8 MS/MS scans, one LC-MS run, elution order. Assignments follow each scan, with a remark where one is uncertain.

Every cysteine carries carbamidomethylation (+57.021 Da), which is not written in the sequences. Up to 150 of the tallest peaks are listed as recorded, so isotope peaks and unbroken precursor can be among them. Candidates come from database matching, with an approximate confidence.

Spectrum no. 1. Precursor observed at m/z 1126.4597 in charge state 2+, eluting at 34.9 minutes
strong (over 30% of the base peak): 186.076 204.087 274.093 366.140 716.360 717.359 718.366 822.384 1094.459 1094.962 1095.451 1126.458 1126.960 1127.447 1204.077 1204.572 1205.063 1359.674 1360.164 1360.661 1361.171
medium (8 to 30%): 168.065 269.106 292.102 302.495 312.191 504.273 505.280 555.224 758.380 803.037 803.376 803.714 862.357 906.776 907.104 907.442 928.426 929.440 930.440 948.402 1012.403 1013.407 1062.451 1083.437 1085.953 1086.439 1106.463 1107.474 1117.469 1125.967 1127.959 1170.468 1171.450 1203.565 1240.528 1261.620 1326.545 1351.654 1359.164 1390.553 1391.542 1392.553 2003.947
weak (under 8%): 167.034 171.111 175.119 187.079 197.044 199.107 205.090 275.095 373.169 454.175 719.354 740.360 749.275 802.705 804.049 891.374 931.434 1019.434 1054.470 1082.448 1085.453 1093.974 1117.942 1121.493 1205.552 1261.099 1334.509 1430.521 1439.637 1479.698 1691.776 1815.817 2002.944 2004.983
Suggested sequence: KEDSCQ(deam)LGYSAGPCMGM(ox)TSR
Certainty: toss-up
Not ruled out: KEDSCQ(deam)LGYSAGPCM(ox)GMTSR [toss-up]
These differ only in where the modification sits.
Neutral mass: 2250.905 Da
Ions assigned (best match): 175.119 -> y1+, 1012.403 -> y9+, 1083.437 -> y10+, 1170.468 -> y11+, 1390.553 -> y13+, 373.169 -> b3+, 749.275 -> b6+, 862.357 -> b7+, 1082.448 -> b9+, 1240.528 -> b11+, 891.374 -> y8-CH4SO+, 948.402 -> y9-CH4SO+, 1019.434 -> y10-CH4SO+, 1106.463 -> y11-CH4SO+, 1439.637 -> y14-CH4SO+, 1094.459 -> parent-CH4SO++, 1117.942 -> parent-NH3++, 1126.458 -> parent++, 1013.407 -> y9+ M+1, 1094.962 -> parent-CH4SO++ M+1, 1126.960 -> parent++ M+1

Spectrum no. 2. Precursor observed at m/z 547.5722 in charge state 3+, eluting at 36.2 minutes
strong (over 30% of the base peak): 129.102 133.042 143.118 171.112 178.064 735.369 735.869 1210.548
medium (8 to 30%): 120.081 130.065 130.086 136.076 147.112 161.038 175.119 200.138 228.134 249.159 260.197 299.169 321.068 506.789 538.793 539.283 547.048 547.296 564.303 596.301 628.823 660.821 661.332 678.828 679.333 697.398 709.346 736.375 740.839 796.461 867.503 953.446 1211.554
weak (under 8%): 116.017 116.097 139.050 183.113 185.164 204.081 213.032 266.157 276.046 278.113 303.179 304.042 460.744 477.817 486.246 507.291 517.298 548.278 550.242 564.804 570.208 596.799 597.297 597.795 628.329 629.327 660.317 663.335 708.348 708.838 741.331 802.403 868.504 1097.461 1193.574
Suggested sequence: CCQ(deam)DGVTRLPM(ox)MR
Certainty: toss-up
Neutral mass: 1639.695 Da
Ions assigned: 175.119 -> y1+, 550.242 -> y4+, 663.335 -> y5+, 460.744 -> y7++, 538.793 -> y9++, 596.301 -> y10++, 660.821 -> y11++, 740.839 -> y12++, 321.068 -> b2+, 486.246 -> y4-CH4SO+, 802.403 -> y6-NH3+, 506.789 -> y9-CH4SO++, 564.303 -> y10-CH4SO++, 628.823 -> y11-CH4SO++, 708.838 -> y12-CH4SO++, 133.042 -> a1+, 507.291 -> y9-CH4SO++ M+1, 564.804 -> y10-CH4SO++ M+1, 596.799 -> y10++ M+1, 597.297 -> y10++ M+2, 597.795 -> y10++ M+3, 629.327 -> y11-CH4SO++ M+1

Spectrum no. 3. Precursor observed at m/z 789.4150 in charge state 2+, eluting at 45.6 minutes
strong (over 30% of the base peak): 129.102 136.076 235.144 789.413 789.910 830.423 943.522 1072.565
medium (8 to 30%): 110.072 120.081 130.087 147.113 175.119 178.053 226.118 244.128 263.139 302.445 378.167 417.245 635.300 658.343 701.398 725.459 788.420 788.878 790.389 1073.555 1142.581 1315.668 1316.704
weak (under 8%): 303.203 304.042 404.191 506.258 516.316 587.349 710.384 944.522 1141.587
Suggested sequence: YVN(deam)KEIQ(deam)NAVNGVK
Certainty: very likely
Modifications: deamidation on N3 and deamidation on Q7
Error: +3.6 ppm
Neutral mass: 1576.815 Da
Ions assigned: 147.113 -> y1+, 303.203 -> y3+, 417.245 -> y4+, 516.316 -> y5+, 587.349 -> y6+, 701.398 -> y7+, 830.423 -> y8+, 943.522 -> y9+, 1072.565 -> y10+, 1315.668 -> y12+, 658.343 -> y12++, 263.139 -> b2+, 378.167 -> b3+, 506.258 -> b4+, 635.300 -> b5+, 129.102 -> y1-H2O+, 130.087 -> y1-NH3+, 235.144 -> a2+, 789.413 -> parent++, 244.128 -> int(N(deam)K), 136.076 -> Imm-Y, 789.910 -> parent++ M+1, 944.522 -> y9+ M+1

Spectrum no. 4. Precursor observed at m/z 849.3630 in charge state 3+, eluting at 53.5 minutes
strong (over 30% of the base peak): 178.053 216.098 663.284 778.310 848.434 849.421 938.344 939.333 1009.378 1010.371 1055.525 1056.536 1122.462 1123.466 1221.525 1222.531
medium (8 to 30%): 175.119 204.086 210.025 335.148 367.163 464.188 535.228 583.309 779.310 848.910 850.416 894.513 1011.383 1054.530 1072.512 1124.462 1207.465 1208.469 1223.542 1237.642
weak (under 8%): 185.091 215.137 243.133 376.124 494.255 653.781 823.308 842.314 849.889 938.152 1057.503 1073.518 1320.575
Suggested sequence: SQCTYSNPEGTVVLACDQAQ(deam)CR via the M+1 peak
Certainty: very likely
Modifications: deamidation on Q20
Neutral mass: 2545.067 Da (M+1 peak)
Ions assigned: 175.119 -> y1+, 335.148 -> y2+, 464.188 -> y3+, 535.228 -> y4+, 663.284 -> y5+, 778.310 -> y6+, 938.344 -> y7+, 1009.378 -> y8+, 1122.462 -> y9+, 1221.525 -> y10+, 216.098 -> b2+, 376.124 -> b3+, 823.308 -> b7-H2O+, 1207.465 -> b11-H2O+, 583.309 -> int(PEGTVV), 779.310 -> y6+ M+1, 1123.466 -> y9+ M+1, 1124.462 -> y9+ M+2, 1208.469 -> b11-H2O+ M+1, 1222.531 -> y10+ M+1, 1223.542 -> y10+ M+2

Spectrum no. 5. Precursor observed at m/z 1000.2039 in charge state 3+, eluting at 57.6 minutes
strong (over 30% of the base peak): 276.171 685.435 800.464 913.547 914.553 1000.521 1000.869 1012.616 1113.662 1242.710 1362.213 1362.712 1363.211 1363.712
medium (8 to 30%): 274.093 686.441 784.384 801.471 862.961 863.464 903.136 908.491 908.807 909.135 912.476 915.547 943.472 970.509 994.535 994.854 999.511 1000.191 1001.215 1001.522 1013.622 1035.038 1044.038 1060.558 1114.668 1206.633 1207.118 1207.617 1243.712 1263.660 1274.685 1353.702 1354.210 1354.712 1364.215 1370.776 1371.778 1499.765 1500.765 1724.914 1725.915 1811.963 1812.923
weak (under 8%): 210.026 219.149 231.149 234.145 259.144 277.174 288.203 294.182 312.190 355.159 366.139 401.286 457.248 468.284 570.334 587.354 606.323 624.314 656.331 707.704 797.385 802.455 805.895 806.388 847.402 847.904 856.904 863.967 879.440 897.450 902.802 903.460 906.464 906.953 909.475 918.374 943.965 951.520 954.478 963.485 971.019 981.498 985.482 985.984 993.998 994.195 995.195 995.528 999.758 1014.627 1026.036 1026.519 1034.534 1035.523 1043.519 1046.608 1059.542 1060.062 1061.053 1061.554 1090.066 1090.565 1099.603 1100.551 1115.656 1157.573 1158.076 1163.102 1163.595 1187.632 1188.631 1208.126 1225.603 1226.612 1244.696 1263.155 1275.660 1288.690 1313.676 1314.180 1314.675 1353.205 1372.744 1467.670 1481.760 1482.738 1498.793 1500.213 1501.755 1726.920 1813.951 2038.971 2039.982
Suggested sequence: FKPTLSQQQ(deam)KSPEQQETVLDGNLIIR
Certainty: likely
Not ruled out: FKPTLSQQ(deam)QKSPEQQETVLDGNLIIR [long shot]
These differ only in where the modification sits.
Neutral mass: 2997.590 Da
Ions assigned (best match): 288.203 -> y2+, 401.286 -> y3+, 685.435 -> y6+, 800.464 -> y7+, 913.547 -> y8+, 1012.616 -> y9+, 1113.662 -> y10+, 1242.710 -> y11+, 1370.776 -> y12+, 1498.793 -> y13+, 1724.914 -> y15+, 862.961 -> y15++, 1811.963 -> y16+, 906.464 -> y16++, 970.509 -> y17++, 1035.038 -> y18++, 1163.102 -> y20++, 1206.633 -> y21++, 1263.155 -> y22++, 1313.676 -> y23++, 1362.213 -> y24++, 276.171 -> b2+, 587.354 -> b5+, 294.182 -> b5++, 802.455 -> b7+, 1059.542 -> b9+, 1187.632 -> b10+, 1274.685 -> b11+, 1500.765 -> b13+, 943.472 -> b16++, 993.998 -> b17++, 1043.519 -> b18++, 1157.573 -> b20++, 1026.036 -> y18-H2O++, 1026.519 -> y18-NH3++, 1090.066 -> y19-H2O++, 1353.205 -> y24-H2O++, 259.144 -> b2-NH3+, 457.248 -> b4-NH3+, 570.334 -> b5-NH3+, 912.476 -> b8-H2O+, 1353.702 -> b12-H2O+, 1482.738 -> b13-H2O+, 985.482 -> b17-NH3++, 1034.534 -> b18-H2O++, 994.195 -> parent-H2O+++, 994.535 -> parent-NH3+++, 1000.191 -> parent+++, 312.190 -> int(PTL), 355.159 -> int(PEQ), 277.174 -> b2+ M+1, 686.441 -> y6+ M+1, 801.471 -> y7+ M+1, 863.464 -> y15++ M+1, 863.967 -> y15++ M+2, 914.553 -> y8+ M+1, 943.965 -> b16++ M+1, 971.019 -> y17++ M+1, 985.984 -> b17-NH3++ M+1, 1000.521 -> parent+++ M+1, 1013.622 -> y9+ M+1, 1014.627 -> y9+ M+2, 1090.565 -> y19-H2O++ M+1, 1114.668 -> y10+ M+1, 1158.076 -> b20++ M+1, 1163.595 -> y20++ M+1, 1188.631 -> b10+ M+1, 1243.712 -> y11+ M+1, 1263.660 -> y22++ M+1, 1314.180 -> y23++ M+1, 1314.675 -> y23++ M+2, 1354.712 -> b12-H2O+ M+1, 1362.712 -> y24++ M+1, 1363.211 -> y24++ M+2, 1363.712 -> y24++ M+3, 1371.778 -> y12+ M+1, 1725.915 -> y15+ M+1, 1726.920 -> y15+ M+2

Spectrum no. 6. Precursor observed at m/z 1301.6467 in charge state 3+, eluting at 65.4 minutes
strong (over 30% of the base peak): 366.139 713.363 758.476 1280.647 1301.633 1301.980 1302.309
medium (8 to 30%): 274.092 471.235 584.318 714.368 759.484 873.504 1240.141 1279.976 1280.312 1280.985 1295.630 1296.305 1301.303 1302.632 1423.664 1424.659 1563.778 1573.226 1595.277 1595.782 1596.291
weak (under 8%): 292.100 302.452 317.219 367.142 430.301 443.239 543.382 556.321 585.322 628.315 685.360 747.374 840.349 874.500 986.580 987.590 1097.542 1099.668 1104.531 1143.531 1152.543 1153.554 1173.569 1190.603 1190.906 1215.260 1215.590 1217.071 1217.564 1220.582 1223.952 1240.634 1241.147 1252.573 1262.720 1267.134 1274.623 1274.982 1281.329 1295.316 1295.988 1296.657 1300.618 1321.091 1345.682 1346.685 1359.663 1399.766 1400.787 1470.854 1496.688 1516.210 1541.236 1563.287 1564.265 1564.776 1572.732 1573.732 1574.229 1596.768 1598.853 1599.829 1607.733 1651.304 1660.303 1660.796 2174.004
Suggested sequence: SFVHLEPM(ox)SHELPCGHTQTVQAHYILN(deam)GGTLLGLK via the M+1 peak
Certainty: very likely
Modifications: oxidation on M8 and deamidation on N27
Neutral mass: 3901.918 Da (M+1 peak)
Ions assigned: 317.219 -> y3+, 430.301 -> y4+, 543.382 -> y5+, 758.476 -> y8+, 873.504 -> y9+, 986.580 -> y10+, 1099.668 -> y11+, 1262.720 -> y12+, 1240.141 -> y23++, 1595.277 -> y29++, 471.235 -> b4+, 584.318 -> b5+, 713.363 -> b6+, 1423.664 -> b12+, 1152.543 -> b20++, 1572.732 -> b27++, 1563.287 -> y29-CH4SO++, 1651.304 -> y30-NH3++, 1359.663 -> b12-CH4SO+, 1143.531 -> b20-H2O++, 443.239 -> a4+, 556.321 -> a5+, 1279.976 -> parent-CH4SO+++, 1295.316 -> parent-H2O+++, 1295.630 -> parent-NH3+++, 585.322 -> b5+ M+1, 714.368 -> b6+ M+1, 759.484 -> y8+ M+1, 874.500 -> y9+ M+1, 987.590 -> y10+ M+1, 1240.634 -> y23++ M+1, 1280.312 -> parent-CH4SO+++ M+1, 1280.647 -> parent-CH4SO+++ M+2, 1280.985 -> parent-CH4SO+++ M+3, 1424.659 -> b12+ M+1, 1563.778 -> y29-CH4SO++ M+1, 1573.226 -> b27++ M+1, 1573.732 -> b27++ M+2, 1574.229 -> b27++ M+3, 1595.782 -> y29++ M+1, 1596.291 -> y29++ M+2

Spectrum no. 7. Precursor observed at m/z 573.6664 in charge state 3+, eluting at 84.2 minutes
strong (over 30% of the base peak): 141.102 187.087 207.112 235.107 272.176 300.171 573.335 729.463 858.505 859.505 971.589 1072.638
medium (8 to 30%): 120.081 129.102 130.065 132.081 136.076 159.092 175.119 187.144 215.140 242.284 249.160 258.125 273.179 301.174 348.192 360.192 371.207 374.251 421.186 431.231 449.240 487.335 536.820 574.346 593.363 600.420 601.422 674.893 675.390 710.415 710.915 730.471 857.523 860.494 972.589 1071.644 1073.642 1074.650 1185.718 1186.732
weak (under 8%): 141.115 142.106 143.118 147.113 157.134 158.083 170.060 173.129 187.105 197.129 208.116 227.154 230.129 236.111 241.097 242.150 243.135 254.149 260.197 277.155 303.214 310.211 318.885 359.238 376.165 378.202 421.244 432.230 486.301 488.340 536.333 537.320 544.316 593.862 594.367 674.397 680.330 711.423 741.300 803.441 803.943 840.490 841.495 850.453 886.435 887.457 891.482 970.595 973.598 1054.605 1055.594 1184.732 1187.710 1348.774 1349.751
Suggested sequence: LWAYLTIQ(deam)ELLAKR
Certainty: near certain
Modifications: deamidation on Q8
Error: +0.4 ppm
Neutral mass: 1717.977 Da
Ions assigned: 175.119 -> y1+, 303.214 -> y2+, 374.251 -> y3+, 487.335 -> y4+, 600.420 -> y5+, 729.463 -> y6+, 858.505 -> y7+, 971.589 -> y8+, 486.301 -> y8++, 1072.638 -> y9+, 536.820 -> y9++, 1185.718 -> y10+, 593.363 -> y10++, 1348.774 -> y11+, 674.893 -> y11++, 710.415 -> y12++, 300.171 -> b2+, 371.207 -> b3+, 840.490 -> y7-H2O+, 421.244 -> y7-NH3++, 272.176 -> a2+, 187.144 -> int(LT-CO), 197.129 -> int(LT-H2O), 207.112 -> int(AY-CO), 215.140 -> int(LT), 230.129 -> int(WA-CO), 235.107 -> int(AY), 243.135 -> int(IQ(deam)), 249.160 -> int(YL-CO), 258.125 -> int(WA), 277.155 -> int(YL), 348.192 -> int(AYL), 360.192 -> int(YLT-H2O), 378.202 -> int(YLT), 421.186 -> int(WAY), 449.240 -> int(AYLT), 136.076 -> Imm-Y, 159.092 -> Imm-W, 208.116 -> int(AY-CO) M+1, 236.111 -> int(AY) M+1, 273.179 -> a2+ M+1, 301.174 -> b2+ M+1, 488.340 -> y4+ M+1, 537.320 -> y9++ M+1, 593.862 -> y10++ M+1, 594.367 -> y10++ M+2, 601.422 -> y5+ M+1, 675.390 -> y11++ M+1, 710.915 -> y12++ M+1, 711.423 -> y12++ M+2, 730.471 -> y6+ M+1, 841.495 -> y7-H2O+ M+1, 859.505 -> y7+ M+1, 972.589 -> y8+ M+1, 973.598 -> y8+ M+2, 1073.642 -> y9+ M+1, 1074.650 -> y9+ M+2, 1186.732 -> y10+ M+1

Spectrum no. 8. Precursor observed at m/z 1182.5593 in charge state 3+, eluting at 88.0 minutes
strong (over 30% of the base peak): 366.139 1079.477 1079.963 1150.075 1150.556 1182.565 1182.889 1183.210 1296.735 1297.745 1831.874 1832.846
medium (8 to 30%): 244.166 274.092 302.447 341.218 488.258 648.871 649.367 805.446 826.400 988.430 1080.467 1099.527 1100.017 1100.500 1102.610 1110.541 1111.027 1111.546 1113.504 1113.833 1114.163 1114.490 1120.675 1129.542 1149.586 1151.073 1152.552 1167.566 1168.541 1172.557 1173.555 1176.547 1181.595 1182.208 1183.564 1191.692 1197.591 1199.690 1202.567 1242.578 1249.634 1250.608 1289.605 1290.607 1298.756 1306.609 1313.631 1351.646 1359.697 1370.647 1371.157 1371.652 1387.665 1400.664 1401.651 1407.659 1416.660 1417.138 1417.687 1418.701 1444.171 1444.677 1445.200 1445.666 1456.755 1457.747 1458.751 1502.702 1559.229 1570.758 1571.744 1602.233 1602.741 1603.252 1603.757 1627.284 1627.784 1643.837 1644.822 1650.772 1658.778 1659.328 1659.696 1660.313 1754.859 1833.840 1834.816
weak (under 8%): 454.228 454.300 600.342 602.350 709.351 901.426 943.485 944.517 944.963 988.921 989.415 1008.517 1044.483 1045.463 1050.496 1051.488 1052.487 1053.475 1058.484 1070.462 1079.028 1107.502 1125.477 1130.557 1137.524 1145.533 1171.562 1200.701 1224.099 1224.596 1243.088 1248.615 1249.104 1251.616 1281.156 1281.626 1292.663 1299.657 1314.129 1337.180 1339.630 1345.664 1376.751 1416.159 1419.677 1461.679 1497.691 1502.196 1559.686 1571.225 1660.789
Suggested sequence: VQLSN(deam)DFDEYIM(ox)AIEQTIKSGSDEVQVGQQR via the M+1 peak
Certainty: toss-up
Not ruled out: VQ(deam)LSNDFDEYIM(ox)AIEQTIKSGSDEVQVGQQR via the M+1 peak [long shot]; VQ(deam)LSN(deam)DFDEYIM(ox)AIEQTIKSGSDEVQVGQQR [long shot]
Deamidation and a 13C precursor both add about 1 Da.
Neutral mass: 3544.656 Da (M+1 peak)
Ions assigned (best match): 488.258 -> y4+, 943.485 -> y8+, 1145.533 -> y10+, 1202.567 -> y11+, 1289.605 -> y12+, 1417.687 -> y13+, 709.351 -> y13++, 944.963 -> y17++, 1110.541 -> y20++, 1248.615 -> y22++, 1370.647 -> y24++, 1444.171 -> y25++, 1559.229 -> y27++, 341.218 -> b3+, 1400.664 -> y13-NH3+, 1650.772 -> y29-NH3++, 1176.547 -> parent-NH3+++, 1290.607 -> y12+ M+1, 1371.157 -> y24++ M+1, 1371.652 -> y24++ M+2, 1418.701 -> y13+ M+1, 1444.677 -> y25++ M+1

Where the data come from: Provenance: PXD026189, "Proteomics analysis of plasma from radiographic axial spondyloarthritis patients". The sample analysed here came from Homo sapiens. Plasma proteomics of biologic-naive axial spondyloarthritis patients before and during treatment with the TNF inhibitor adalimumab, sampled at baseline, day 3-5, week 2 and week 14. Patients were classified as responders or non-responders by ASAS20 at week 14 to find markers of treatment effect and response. Recorded for this sample: material: depleted plasma; treatment: adalimumab; clinical group: axial spondyloarthritis, non-responder. The proteins had been digested by trypsin. Acquisition was done on Q Exactive HF.